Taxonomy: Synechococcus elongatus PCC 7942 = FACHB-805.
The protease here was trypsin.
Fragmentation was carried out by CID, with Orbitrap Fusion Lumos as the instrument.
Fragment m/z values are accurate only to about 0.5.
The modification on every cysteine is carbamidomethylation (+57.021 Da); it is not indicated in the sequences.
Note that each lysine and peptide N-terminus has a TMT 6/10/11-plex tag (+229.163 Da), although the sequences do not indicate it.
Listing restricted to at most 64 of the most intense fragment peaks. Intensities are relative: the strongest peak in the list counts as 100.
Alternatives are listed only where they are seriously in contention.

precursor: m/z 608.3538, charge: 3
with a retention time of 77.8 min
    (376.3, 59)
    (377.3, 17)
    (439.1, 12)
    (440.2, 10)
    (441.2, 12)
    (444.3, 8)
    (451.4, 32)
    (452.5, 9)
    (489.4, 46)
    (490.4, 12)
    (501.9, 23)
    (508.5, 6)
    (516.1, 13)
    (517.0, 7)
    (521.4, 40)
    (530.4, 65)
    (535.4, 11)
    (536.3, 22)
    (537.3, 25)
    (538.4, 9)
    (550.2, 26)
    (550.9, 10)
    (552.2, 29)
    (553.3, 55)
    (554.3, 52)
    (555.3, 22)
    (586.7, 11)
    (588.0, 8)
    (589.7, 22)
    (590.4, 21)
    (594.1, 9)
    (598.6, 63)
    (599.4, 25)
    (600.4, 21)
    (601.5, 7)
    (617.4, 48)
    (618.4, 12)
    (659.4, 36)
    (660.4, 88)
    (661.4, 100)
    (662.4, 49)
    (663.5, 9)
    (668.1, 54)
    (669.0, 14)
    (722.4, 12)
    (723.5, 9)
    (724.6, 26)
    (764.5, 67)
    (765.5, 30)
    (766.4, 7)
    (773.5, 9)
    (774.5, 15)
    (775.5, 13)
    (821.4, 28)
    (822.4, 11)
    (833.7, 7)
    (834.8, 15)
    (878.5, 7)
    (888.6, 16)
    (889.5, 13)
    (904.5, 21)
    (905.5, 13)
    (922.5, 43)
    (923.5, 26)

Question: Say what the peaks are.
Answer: 376.3: y1 +K; 489.4: y2 +I; 617.4: y3 +Q; 764.5: y4 +F; 451.4: y5²⁺ +H; 501.9: y6²⁺ +T; 444.3: y9³⁺ +DLV; 722.4: b4; 821.4: b5 +V; 922.5: b6 +T; 530.4: b7²⁺ +H; 668.1: b9²⁺ +FQ; 724.6: b10²⁺ +I; 904.5: b6-H2O; 521.4: b7-H2O²⁺; 377.3: y1 13C; 490.4: y2 13C; 618.4: y3 13C; 765.5: y4 13C; 822.4: b5 13C; 905.5: b6-H2O 13C; 923.5: b6 13C

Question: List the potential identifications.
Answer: YTDLVTHFQIK
Reliability: 99%
Other candidates: none in contention